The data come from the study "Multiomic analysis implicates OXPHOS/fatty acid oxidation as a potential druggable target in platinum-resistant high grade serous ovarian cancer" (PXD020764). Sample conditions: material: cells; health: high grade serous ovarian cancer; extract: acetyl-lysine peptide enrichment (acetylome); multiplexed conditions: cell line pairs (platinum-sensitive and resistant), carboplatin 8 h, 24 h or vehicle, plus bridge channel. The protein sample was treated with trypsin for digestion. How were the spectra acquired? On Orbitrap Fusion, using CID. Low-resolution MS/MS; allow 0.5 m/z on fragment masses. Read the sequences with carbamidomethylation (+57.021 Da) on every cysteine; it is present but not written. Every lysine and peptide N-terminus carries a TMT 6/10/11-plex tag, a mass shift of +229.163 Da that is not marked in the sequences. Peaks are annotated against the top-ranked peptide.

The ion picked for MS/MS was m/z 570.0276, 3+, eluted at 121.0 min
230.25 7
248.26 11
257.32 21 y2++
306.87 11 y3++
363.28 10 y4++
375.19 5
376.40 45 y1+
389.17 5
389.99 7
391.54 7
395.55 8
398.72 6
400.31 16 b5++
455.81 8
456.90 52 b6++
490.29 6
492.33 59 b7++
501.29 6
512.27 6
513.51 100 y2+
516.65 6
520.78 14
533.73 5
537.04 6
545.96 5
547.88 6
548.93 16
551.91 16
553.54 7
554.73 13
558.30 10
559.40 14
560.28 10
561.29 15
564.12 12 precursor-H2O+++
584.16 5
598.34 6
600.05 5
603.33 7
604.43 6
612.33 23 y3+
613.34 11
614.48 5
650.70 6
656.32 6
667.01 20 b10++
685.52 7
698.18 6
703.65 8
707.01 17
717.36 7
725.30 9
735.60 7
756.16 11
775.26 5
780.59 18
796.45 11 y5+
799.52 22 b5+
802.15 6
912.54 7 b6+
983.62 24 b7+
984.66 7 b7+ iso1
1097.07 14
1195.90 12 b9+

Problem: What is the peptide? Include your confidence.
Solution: VGLNWLALVHK (99%)